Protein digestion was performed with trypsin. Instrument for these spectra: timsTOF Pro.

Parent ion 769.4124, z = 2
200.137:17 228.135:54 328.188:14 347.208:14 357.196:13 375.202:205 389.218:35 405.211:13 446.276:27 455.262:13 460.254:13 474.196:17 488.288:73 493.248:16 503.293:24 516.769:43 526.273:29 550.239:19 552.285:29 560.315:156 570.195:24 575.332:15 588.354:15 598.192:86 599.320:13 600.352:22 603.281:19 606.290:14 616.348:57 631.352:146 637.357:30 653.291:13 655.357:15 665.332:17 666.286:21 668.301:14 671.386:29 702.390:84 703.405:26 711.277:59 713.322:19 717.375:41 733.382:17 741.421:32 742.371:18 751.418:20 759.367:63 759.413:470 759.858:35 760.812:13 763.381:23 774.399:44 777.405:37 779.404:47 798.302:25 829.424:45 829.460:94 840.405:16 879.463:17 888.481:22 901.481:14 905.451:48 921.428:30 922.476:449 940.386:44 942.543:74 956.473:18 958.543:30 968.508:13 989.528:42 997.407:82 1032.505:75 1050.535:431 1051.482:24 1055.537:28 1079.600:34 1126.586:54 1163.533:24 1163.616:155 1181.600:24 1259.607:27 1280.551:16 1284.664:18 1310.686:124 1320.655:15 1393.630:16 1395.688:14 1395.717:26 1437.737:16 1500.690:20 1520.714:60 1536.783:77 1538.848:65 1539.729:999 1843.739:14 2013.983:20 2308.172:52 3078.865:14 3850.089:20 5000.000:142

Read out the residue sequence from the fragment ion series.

The neutral mass of the precursor (m/z 769.4124, 2+) is 1536.810 Da.

y ladder as read from the C-terminus, with water plus a proton (19.018) as the base:
y? 446.276: +427.258 = a gap (residues unknown)
y? 503.293: +57.017 = G
y? 560.315: +57.022 = G
y? 631.352: +71.037 = A
y? 702.390: +71.038 = A
y? 759.413: +57.023 = G
y? 922.476: +163.063 = Y
y? 1050.535: +128.059 = Q
y? 1163.616: +113.081 = L/I
y? 1310.686: +147.070 = F
What is left from the last y ion to MH+: 227.13 = possibly A + R, or L/I + N, or Q + V (order not shown)

For the b series, read from the N-terminus and start from a proton (1.007):
b2 228.135: +227.128 = possibly A + R, or L/I + N, or Q + V (order not shown)
b3 375.202: +147.067 = F
b4 488.288: +113.086 = L/I
b5 616.348: +128.060 = Q
b6 779.404: +163.056 = Y

Reading, N- to C-terminus: (227.128 Da)FLQYGAAGG(427.258 Da) (unresolved stretches are given as masses). Leu and Ile weigh the same, so both are written L.

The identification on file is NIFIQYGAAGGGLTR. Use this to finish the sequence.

227.128 = NI (calculated 227.127)
427.258 = GLTR (calculated 427.254)
Its calculated mass is 1536.805 Da, and the precursor gives 1536.810.

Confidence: 99%
Annotation:
m/z 200.14: a2
m/z 228.14: b2
m/z 347.21: a3
m/z 357.20: b3-H2O
m/z 375.20: b3
m/z 389.22: int. FIQ
m/z 405.21: int. IQY
m/z 446.28: y4
m/z 488.29: b4
m/z 503.29: y5
m/z 516.77: y11-H2O^2
m/z 552.29: int. FIQY
m/z 560.32: y6
m/z 588.35: a5
m/z 599.32: b5-NH3
m/z 616.35: b5
m/z 631.35: y7
m/z 702.39: y8
m/z 751.42: a6
m/z 759.41: y9
m/z 779.40: b6
m/z 905.45: y10-NH3
m/z 922.48: y10
m/z 1050.54: y11
m/z 1163.62: y12
m/z 1310.69: y13